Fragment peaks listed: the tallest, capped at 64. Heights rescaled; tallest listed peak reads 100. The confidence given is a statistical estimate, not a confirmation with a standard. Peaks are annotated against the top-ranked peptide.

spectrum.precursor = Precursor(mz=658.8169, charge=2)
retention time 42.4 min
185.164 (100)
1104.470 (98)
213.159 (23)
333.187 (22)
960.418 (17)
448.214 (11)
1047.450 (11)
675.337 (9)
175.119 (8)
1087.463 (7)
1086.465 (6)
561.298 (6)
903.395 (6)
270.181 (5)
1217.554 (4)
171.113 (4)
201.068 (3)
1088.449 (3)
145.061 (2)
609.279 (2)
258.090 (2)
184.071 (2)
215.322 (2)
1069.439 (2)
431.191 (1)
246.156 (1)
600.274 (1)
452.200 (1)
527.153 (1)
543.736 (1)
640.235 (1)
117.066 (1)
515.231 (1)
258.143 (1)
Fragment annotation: a_2 = 185.164, y_10 = 1104.470, b_2 = 213.159, y_3 = 333.187, y_8 = 960.418, y_4 = 448.214, y_9 = 1047.450, y_6 = 675.337, y_1 = 175.119, y_10-H2O+i = 1087.463, y_10-H2O = 1086.465, y_5 = 561.298, y_7 = 903.395, b_3 = 270.181, y_11 = 1217.554, int. IG = 171.113, int. GS = 145.061, y_11²⁺ = 609.279, y_4-NH3 = 431.191, y_2 = 246.156, y_11-H2O²⁺ = 600.274, y_7²⁺ = 452.200, y_10-H2O²⁺ = 543.736, int. GS-CO = 117.066, int. IGS = 258.143
Call: VIGSGC[+125.0477]NLDSAR
Assignment confidence: 99%
Molecular formula: C53H89N17O20S | Monoisotopic mass: 1315.6190 Da | Matched intensity: 96% | Bonds covered: 11 of 11 | Precursor neutral mass: 1315.619 Da | Order taken from the database: none

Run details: Sample: Rattus norvegicus. Study of how hyperglycemia affects heart sensitivity to ischemia-reperfusion. Isolated rat hearts were perfused ex vivo with normoglycemic or hyperglycemic Krebs-Henseleit buffer and submitted to ischemia-reperfusion, and cardiac mitochondria were analysed by label-free shotgun proteomics. Sample details: material: cardiac mitochondria; treatment: ex vivo ischemia-reperfusion; medium: hyperglycemic Krebs-Henseleit buffer. The proteins had been digested by trypsin. Instrument | Q Exactive HF.